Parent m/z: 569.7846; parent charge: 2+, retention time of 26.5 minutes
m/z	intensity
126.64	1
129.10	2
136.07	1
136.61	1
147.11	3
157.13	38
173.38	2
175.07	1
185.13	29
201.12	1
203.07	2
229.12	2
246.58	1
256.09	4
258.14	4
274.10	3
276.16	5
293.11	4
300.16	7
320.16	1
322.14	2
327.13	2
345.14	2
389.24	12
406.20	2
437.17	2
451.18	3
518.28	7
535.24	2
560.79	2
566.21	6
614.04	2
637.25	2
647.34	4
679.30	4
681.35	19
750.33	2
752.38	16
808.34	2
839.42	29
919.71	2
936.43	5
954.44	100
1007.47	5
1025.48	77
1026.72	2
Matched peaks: 147.11 [y1 +K] | 276.16 [y2 +E] | 389.24 [y3 +L] | 518.28 [y4 +E] | 681.35 [y5 +Y] | 752.38 [y6 +A] | 839.42 [y7 +S] | 954.44 [y8 +D] | 1025.48 [y9 +A] | 185.13 [b2 +IA] | 300.16 [b3 +D] | 750.33 [b7] | 129.10 [y1-H2O] | 258.14 [y2-H2O] | 936.43 [y8-H2O] | 1007.47 [y9-H2O] | 157.13 [a2] | 560.79 [p-H2O^2] | 175.07 [internal DS-CO] | 203.07 [internal DS] | 256.09 [internal ADS-H2O] | 274.10 [internal ADS] | 293.11 [internal YE] | 322.14 [internal SAY] | 345.14 [internal ADSA] | 406.20 [internal YEL] | 437.17 [internal DSAY] | 451.18 [internal SAYE] | 535.24 [internal YELE] | 136.07 [immonium Y]
Candidate: IADSAYELEK
Match confidence: 99%
Calculated mass: 1137.5554 Da
Mass error: -0.6 ppm
Intensity explained: 91%
Source protein: Methylmalonyl-CoA mutase large subunit (mutB, A0A0D8FW88)
Position in protein: 440-449
Organism: Ferrimicrobium acidiphilum
Measured neutral mass: 1137.555 Da
Residues whose order the peaks leave open: none

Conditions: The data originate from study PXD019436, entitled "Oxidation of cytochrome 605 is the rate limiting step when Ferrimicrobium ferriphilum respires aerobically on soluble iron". This sample is of Ferrimicrobium acidiphilum DSM 19497 origin. Experimental condition: strain: DSM 19497; material: cells. Digestion protease: trypsin. MS instrument: Orbitrap Fusion | fragmentation: HCD.